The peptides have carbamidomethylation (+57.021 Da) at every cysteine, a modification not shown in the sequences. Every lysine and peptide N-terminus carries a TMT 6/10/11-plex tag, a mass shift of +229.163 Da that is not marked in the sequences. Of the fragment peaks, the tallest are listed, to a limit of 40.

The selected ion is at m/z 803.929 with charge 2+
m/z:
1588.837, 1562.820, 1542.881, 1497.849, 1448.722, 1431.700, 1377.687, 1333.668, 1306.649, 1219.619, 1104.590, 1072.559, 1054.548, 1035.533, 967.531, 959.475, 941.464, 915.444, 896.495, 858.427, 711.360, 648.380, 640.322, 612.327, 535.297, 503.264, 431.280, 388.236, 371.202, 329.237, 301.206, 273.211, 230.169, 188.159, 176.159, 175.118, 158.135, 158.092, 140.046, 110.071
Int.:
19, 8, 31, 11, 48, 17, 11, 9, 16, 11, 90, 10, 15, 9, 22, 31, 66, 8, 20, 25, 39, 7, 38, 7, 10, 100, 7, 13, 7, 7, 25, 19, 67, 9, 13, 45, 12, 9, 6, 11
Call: ASDHAFTIFGGVR (prob. 99%)
PTMs: only the fixed ones
Calculated mass: 1605.8466 Da
Intensity explained: 77%
Cleavages seen: 11 of 12
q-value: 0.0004
Source protein: Uncharacterized protein (NEMVEDRAFT_v1g207976, A7S7G8)
Residues: 654-666
Measured neutral mass: 1605.843 Da
Residues the ladder does not order: none
Fragment ions:
  175.118 y1
  535.297 y5
  648.380 y6
  896.495 y8
  967.531 y9
  1104.590 y10
  1306.649 y12
  301.206 b1
  388.236 b2
  503.264 b3
  640.322 b4
  711.360 b5
  858.427 b6
  959.475 b7
  1072.559 b8
  1219.619 b9
  1333.668 b11
  158.092 y1-NH3
  371.202 y4-NH3
  941.464 b7-H2O
  1054.548 b8-H2O
  273.211 a1
  612.327 a4
  110.071 immonium H
  230.169 tag ion

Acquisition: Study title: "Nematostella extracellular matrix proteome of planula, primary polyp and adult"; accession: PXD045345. This sample is of Nematostella vectensis origin. Sample details: material: decellularized mesoglea (extracellular matrix). The peptides result from digestion with trypsin. Instrument = Q Exactive.